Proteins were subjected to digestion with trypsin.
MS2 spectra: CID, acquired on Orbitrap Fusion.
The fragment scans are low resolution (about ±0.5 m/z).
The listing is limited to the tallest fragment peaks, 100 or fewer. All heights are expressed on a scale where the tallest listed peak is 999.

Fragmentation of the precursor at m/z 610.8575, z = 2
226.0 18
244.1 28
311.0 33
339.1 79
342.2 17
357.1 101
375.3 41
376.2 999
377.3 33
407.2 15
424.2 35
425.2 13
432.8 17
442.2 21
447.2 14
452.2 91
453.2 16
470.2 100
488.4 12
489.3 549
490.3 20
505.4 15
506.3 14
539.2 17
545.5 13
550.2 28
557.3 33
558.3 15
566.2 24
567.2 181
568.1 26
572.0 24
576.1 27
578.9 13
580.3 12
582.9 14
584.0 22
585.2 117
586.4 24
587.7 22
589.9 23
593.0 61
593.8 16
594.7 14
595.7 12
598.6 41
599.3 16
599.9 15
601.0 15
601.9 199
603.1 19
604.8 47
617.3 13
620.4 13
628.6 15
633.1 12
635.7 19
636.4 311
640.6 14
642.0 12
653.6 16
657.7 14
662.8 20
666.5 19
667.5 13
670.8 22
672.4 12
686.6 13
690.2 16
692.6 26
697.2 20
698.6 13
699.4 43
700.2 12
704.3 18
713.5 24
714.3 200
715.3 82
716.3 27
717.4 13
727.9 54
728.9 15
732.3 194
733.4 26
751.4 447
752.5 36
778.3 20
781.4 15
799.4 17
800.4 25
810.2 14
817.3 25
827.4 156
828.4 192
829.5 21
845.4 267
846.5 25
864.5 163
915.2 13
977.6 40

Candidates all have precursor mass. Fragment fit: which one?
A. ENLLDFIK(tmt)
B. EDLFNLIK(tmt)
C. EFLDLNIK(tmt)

Best fit: A
b and y ions with a match: 13 for A, 7 for B and 7 for C.

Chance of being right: 0.99
Annotated peaks: 244.1 = b_2 | 339.1 = b_3-H2O | 357.1 = b_3 | 376.2 = y_1 | 377.3 = y_1 iso1 | 442.2 = a_4 | 452.2 = b_4-H2O | 470.2 = b_4 | 489.3 = y_2 | 490.3 = y_2 iso1 | 557.3 = a_5 | 567.2 = b_5-H2O | 585.2 = b_5 | 586.4 = b_5 iso1 | 601.9 = p-H2O++ | 636.4 = y_3 | 714.3 = b_6-H2O | 732.3 = b_6 | 751.4 = y_4 | 752.5 = y_4 iso1 | 827.4 = b_7-H2O | 828.4 = b_7-NH3 | 829.5 = b_7-NH3 iso1 | 845.4 = b_7 | 864.5 = y_5 | 977.6 = y_6